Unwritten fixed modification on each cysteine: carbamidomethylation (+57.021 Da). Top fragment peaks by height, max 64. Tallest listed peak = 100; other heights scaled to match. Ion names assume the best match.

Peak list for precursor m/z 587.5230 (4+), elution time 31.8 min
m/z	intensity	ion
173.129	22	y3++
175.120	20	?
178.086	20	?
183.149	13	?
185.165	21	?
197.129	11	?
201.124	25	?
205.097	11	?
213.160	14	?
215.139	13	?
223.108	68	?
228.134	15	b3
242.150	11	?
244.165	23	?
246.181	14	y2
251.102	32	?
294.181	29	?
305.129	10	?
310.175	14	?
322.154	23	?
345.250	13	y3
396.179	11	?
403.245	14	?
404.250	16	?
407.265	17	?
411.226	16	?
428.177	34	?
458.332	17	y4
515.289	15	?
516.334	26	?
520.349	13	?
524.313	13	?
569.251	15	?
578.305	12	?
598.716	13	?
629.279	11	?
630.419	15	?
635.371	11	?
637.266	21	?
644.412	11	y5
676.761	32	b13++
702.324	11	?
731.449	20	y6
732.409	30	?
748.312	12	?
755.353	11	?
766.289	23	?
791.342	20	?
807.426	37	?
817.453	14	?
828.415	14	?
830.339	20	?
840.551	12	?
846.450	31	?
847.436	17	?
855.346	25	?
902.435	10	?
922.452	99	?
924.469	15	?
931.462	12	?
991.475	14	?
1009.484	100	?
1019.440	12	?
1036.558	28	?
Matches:
1. GVAASHDHEDM(ox)ADYTSWIVVK (prob. 0.85)
2. other (prob. 0.15)
PTMs: oxidation on M11 | Formula: C102H151N27O35S | Theoretical neutral mass: 2346.0587 Da | Mass error: +1.8 ppm | Backbone bonds with an ion: 7 of 20 | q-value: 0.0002 | Order taken from the database: G1-A3, A4-D13, Y14-T15, V20-K21

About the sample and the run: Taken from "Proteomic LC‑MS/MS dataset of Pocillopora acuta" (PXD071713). The sample analysed here came from Pocillopora acuta. Sample conditions: material: whole larvae (pool of 10); time: stage 4 settler. Peptides were generated by digestion with trypsin. The measurements used Q Exactive HF as the mass spectrometer and HCD for fragmentation.